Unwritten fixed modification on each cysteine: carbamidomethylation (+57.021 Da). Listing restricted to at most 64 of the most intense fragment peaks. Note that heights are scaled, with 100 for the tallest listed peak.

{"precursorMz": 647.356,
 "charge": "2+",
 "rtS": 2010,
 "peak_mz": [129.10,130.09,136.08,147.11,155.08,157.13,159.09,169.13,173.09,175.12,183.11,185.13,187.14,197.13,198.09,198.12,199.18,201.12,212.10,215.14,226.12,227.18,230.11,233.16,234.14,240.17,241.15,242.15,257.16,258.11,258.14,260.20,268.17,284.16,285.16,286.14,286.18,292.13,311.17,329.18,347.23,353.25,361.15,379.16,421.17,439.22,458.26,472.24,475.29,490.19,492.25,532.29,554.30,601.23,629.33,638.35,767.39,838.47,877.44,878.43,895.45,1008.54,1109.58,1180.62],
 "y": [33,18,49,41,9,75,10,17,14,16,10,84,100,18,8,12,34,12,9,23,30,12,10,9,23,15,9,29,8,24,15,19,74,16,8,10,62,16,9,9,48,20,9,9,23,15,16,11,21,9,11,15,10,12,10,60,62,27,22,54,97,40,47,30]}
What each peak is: 147.11 is y1, 260.20 is y2, 347.23 is y3, 475.29 is y4, 638.35 is y5, 767.39 is y6, 895.45 is y7, 1008.54 is y8, 1109.58 is y9, 1180.62 is y10, 185.13 is b2, 286.18 is b3, 129.10 is y1-H2O, 130.09 is y1-NH3, 458.26 is y4-NH3, 877.44 is y7-H2O, 878.43 is y7-NH3, 439.22 is y7-H2O++, 268.17 is b3-H2O, 157.13 is a2, 155.08 is internal AT-H2O, 173.09 is internal AT, 183.11 is internal SL-H2O, 187.14 is internal TI-CO, 197.13 is internal TI-H2O, 201.12 is internal SL, 215.14 is internal TI, 230.11 is internal QE-CO, 242.15 is internal IQ, 258.11 is internal QE, 292.13 is internal YQ, 311.17 is internal QSL-H2O, 329.18 is internal QSL, 361.15 is internal YQS-H2O, 379.16 is internal YQS, 421.17 is internal QEY, 472.24 is internal TIQE, 492.25 is internal YQSL, 136.08 is immonium Y
Candidate: IATIQEYQSLK (0.99)
Theoretical neutral mass: 1292.6976 Da | Neutral mass: 1292.697 Da | Order not fixed by the main ion series: none

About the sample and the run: The sample was taken from Homo sapiens. Sample conditions: clinical group: histologically normal; time: adult; material: monocytes; extract: basic reversed-phase peptide fractionation; method: basic reversed-phase fractionation, LTQ Orbitrap Elite; fraction: 10. The data were collected using HCD fragmentation.